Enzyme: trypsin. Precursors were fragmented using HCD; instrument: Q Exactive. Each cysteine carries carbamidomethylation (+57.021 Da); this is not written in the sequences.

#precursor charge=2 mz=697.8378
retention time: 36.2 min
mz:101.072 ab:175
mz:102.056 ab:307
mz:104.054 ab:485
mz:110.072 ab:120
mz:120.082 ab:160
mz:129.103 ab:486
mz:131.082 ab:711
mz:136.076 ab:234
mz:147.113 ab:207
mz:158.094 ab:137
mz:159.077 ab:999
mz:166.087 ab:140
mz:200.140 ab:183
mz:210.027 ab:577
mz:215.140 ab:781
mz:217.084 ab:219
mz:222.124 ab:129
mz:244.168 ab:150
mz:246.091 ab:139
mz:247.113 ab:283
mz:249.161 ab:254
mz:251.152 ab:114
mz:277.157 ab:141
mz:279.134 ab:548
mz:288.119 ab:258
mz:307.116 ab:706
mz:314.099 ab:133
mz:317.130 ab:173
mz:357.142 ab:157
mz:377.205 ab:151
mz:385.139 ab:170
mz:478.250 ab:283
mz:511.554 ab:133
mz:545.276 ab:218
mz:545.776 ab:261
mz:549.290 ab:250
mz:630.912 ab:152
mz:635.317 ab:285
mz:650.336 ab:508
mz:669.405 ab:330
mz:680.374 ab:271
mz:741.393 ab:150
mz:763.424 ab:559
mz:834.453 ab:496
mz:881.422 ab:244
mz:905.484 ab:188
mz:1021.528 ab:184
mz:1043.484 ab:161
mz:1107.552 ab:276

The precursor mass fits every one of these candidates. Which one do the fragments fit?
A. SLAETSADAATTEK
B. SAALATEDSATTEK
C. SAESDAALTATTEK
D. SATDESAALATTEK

C fits best. The b and y ion matches total 4 for A, 5 for B, 11 for C and 5 for D.

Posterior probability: 99%
Peak annotations: 102.056 (imm(E)); 129.103 (y1-H2O+); 131.082 (a2+); 147.113 (y1+); 159.077 (b2+); 288.119 (b3+); 357.142 (b4-H2O+); 377.205 (y3+); 478.250 (y4+); 545.276 (y11-H2O++); 545.776 (y11-NH3++); 549.290 (y5+); 650.336 (y6+); 763.424 (y7+); 834.453 (y8+); 905.484 (y9+); 1107.552 (y11+)